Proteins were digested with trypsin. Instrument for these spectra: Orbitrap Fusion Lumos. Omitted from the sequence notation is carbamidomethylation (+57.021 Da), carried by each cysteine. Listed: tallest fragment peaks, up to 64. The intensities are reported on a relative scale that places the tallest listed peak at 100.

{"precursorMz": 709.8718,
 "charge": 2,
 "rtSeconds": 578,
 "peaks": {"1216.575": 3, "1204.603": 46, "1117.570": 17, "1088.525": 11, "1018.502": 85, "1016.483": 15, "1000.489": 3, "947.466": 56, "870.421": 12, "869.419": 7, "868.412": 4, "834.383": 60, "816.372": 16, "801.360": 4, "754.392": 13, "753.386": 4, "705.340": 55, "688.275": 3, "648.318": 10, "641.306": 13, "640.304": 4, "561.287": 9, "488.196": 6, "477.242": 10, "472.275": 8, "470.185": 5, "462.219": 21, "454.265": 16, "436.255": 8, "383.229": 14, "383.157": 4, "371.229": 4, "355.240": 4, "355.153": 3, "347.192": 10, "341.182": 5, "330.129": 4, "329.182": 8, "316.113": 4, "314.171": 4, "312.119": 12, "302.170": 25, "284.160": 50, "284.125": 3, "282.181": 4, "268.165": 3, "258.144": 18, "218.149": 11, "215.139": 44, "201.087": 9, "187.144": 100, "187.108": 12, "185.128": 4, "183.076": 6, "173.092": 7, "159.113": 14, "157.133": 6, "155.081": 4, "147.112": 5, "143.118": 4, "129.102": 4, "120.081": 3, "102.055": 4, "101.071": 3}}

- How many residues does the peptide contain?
  Residue count: 14.

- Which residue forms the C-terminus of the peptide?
  The residue is lysine (K).

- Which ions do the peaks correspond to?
  147.112	y1
218.149	y2
347.192	y3
462.219	y4
561.287	y5
648.318	y6
705.340	y7
834.383	y8
947.466	y9
1018.502	y10
1117.570	y11
1204.603	y12
215.139	b2
302.170	b3
472.275	b5
129.102	y1-H2O
329.182	y3-H2O
816.372	y8-H2O
1000.489	y10-H2O
284.160	b3-H2O
383.229	b4-H2O
454.265	b5-H2O
187.144	a2
157.133	internal-AI-CO
159.113	internal-SV-CO
173.092	internal-EA-CO
183.076	internal-EA-H2O
185.128	internal-AI
187.108	internal-SV
201.087	internal-EA
258.144	internal-SVA
314.171	internal-AIE
316.113	internal-DEA
371.229	internal-LSVA
102.055	imm(E)

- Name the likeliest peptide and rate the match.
  TLSVAIEGSVDEAK
How sure: almost certain

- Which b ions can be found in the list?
  b2, b3 and b5.

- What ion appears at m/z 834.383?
  m/z 834.383 is identified as y8, representing the last 8 residues (EGSVDEAK), charge 1+.

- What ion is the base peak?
  The peak at m/z 187.144 is a2: the first 2 residues (TL), charge 1+, minus CO.

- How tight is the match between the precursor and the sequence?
  Using the theoretical m/z of 709.8723, one obtains an error of -0.7 ppm.